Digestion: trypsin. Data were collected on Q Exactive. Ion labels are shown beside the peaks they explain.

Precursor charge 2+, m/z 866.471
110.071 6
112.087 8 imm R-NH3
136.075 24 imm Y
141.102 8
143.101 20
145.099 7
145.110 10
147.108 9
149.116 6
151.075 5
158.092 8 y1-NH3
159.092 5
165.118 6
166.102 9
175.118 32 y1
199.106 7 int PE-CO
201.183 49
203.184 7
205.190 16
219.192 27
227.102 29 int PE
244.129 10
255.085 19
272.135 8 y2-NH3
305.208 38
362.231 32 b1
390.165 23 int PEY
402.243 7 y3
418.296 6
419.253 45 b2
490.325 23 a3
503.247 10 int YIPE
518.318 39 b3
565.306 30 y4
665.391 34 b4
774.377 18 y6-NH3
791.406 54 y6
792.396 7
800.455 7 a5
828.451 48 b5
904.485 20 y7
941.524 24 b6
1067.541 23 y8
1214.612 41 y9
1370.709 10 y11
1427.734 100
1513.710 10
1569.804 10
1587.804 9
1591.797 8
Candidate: [iTRAQ8plex]-GGVFYIPEYLNR
Conf.: 0.99
Other candidates: none in contention
Mods: an iTRAQ 8-plex tag on the N-terminus
Cleavages seen: 9 of 11
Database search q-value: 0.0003
Protein: 5'-AMP-activated protein kinase catalytic subunit alpha-2 (A0A515J4J2)
Protein positions: 228-239
Precursor neutral mass: 1730.927 Da